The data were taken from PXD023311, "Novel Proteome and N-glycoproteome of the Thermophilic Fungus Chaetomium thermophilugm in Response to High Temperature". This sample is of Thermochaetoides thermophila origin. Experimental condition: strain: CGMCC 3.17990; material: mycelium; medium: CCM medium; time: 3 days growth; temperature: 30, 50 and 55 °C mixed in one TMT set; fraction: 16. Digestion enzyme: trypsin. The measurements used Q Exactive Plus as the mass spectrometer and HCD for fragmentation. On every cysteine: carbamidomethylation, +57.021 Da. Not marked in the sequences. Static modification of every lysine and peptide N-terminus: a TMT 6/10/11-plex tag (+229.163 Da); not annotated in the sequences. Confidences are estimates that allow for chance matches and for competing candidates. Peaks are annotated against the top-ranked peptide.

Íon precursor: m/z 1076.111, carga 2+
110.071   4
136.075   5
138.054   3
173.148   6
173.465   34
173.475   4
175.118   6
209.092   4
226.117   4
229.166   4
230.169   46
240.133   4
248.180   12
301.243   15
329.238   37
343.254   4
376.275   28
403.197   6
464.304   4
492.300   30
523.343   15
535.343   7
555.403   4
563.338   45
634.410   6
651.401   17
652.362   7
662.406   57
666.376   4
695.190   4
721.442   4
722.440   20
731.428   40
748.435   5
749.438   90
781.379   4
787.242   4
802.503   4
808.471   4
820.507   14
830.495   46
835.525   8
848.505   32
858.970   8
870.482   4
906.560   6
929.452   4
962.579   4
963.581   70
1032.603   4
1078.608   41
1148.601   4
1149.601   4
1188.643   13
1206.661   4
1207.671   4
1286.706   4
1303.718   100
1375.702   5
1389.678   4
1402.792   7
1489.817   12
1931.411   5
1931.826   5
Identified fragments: 136.075 -> imm(Y) | 226.117 -> internal PQ | 230.169 -> whole tag | 301.243 -> a1 | 329.238 -> b1 | 376.275 -> y1 | 464.304 -> a2 | 492.300 -> b2 | 523.343 -> y2 | 535.343 -> a3 | 563.338 -> b3 | 634.410 -> a4 | 651.401 -> y3 | 652.362 -> y10^2 | 662.406 -> b4 | 721.442 -> a5 | 722.440 -> y4 | 731.428 -> b5-H2O | 749.438 -> b5 | 820.507 -> a6 | 830.495 -> b6-H2O | 835.525 -> y5 | 848.505 -> b6 | 906.560 -> y6 | 963.581 -> y7 | 1078.608 -> y8 | 1188.643 -> b9 | 1206.661 -> y9 | 1207.671 -> y9 iso1 | 1303.718 -> y10 | 1402.792 -> y11 | 1489.817 -> y12
Possible sequences:
1. VYAVSVPQN[+0.9840]GALAQFK (99%)
Modifications: deamidation on N9 | Chemical formula: C94[13C]8H161N21[15N]2O27 | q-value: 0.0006 | From protein: Uncharacterized protein (CTHT_0010920, G0S0R0) | Residues: 166-181 | Species: Chaetomium thermophilum | Stretches of unproven order: none